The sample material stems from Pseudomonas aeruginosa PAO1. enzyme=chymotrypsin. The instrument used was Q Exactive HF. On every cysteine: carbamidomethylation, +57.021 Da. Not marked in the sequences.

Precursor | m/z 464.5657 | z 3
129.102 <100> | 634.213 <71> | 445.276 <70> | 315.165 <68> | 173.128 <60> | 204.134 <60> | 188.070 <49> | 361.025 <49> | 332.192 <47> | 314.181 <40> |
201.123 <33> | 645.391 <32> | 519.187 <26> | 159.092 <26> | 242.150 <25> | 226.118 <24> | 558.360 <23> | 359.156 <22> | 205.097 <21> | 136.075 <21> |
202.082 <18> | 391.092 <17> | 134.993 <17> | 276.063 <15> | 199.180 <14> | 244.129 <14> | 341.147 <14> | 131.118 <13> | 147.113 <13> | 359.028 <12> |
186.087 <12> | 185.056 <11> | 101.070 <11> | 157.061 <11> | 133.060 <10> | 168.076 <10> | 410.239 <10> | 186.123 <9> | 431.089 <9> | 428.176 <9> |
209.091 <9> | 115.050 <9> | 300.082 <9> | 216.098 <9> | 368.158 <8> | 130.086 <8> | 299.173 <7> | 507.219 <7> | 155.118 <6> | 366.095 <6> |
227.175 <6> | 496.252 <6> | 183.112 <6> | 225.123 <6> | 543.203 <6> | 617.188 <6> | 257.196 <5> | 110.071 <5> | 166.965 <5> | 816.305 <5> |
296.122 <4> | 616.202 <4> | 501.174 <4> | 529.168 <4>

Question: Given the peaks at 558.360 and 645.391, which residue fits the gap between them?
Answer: A residue mass of 87.032, that of serine (S), matches the observed gap of 87.031.

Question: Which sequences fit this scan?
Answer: DKDCDLSIIQGK
Confidence in the match: 99%

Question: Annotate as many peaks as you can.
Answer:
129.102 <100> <y1-H2O+> | 634.213 <71> <b5+> | 445.276 <70> <y4+> | 315.165 <68> <y3-NH3+> | 173.128 <60> <LS-CO internal> | 204.134 <60> <y2+> | 188.070 <49> <none> | 361.025 <49> <none> | 332.192 <47> <y3+> | 314.181 <40> <y3-H2O+> |
201.123 <33> <LS internal> | 645.391 <32> <y6+> | 519.187 <26> <b4+> | 159.092 <26> <none> | 242.150 <25> <IQ internal> | 226.118 <24> <b2-H2O+> | 558.360 <23> <y5+> | 359.156 <22> <b3+> | 205.097 <21> <none> | 136.075 <21> <none> |
202.082 <18> <none> | 391.092 <17> <DCD internal> | 134.993 <17> <none> | 276.063 <15> <DC internal> | 199.180 <14> <II-CO internal> | 244.129 <14> <b2+> | 341.147 <14> <b3-H2O+> | 131.118 <13> <none> | 147.113 <13> <y1+> | 359.028 <12> <none> |
186.087 <12> <QG internal> | 185.056 <11> <none> | 101.070 <11> <Q immonium> | 157.061 <11> <none> | 133.060 <10> <none> | 168.076 <10> <none> | 410.239 <10> <none> | 186.123 <9> <y2-H2O+> | 431.089 <9> <none> | 428.176 <9> <none> |
209.091 <9> <none> | 115.050 <9> <none> | 300.082 <9> <none> | 216.098 <9> <none> | 368.158 <8> <none> | 130.086 <8> <y1-NH3+> | 299.173 <7> <IQG internal> | 507.219 <7> <none> | 155.118 <6> <none> | 366.095 <6> <none> |
227.175 <6> <II internal> | 496.252 <6> <none> | 183.112 <6> <LS-H2O internal> | 225.123 <6> <none> | 543.203 <6> <none> | 617.188 <6> <b5-NH3+> | 257.196 <5> <none> | 110.071 <5> <none> | 166.965 <5> <none> | 816.305 <5> <none> |
296.122 <4> <none> | 616.202 <4> <b5-H2O+> | 501.174 <4> <b4-H2O+> | 529.168 <4> <none>

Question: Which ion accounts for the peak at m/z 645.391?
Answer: m/z: 645.391 | Ion: y6+ | Description: the last 6 residues (SIIQGK), charge 1+

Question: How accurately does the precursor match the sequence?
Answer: Calc. m/z 464.5660, error -0.7 ppm.

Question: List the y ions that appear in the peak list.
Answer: y1, y2, y3, y4, y5 and y6.

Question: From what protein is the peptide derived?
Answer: Ketol-acid reductoisomerase (NADP(+)) (ilvC, Q9HVA2), residues 6 to 17.